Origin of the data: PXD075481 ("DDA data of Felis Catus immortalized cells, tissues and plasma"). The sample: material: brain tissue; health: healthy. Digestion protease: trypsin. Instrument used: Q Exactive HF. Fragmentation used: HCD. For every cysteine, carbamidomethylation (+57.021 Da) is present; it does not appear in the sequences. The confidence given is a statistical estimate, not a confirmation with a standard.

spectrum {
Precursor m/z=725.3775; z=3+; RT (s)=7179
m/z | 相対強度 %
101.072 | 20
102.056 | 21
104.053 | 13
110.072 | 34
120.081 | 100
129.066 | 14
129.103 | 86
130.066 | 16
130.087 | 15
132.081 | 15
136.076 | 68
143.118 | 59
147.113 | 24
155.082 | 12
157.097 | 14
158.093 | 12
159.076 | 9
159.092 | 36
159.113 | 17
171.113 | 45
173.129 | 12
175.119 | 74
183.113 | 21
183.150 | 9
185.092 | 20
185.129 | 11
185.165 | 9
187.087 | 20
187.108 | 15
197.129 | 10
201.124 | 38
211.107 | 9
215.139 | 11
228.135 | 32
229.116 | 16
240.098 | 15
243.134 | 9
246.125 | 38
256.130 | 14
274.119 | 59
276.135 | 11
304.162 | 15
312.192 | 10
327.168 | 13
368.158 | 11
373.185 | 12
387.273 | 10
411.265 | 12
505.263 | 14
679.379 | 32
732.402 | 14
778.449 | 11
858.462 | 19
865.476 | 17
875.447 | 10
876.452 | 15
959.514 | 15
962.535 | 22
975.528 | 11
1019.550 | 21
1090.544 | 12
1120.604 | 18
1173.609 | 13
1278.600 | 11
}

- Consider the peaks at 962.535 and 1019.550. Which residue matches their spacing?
  Delta = 57.015; match: glycine (G) (residue mass 57.021).

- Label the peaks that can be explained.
  y1 = 175.119, y3 = 387.273, y5 = 679.379, y6 = 778.449, y7 = 865.476, y8 = 962.535, y9 = 1019.550, y10 = 1120.604, b2 = 274.119, b3 = 373.185, y1-NH3 = 158.093, a2 = 246.125, TGP internal = 256.130, imm(Q) = 101.072, imm(E) = 102.056, imm(F) = 120.081, imm(Y) = 136.076, imm(W) = 159.092

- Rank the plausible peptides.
  1) SWVFQGYSVTGPSVYELVR, confident, 99%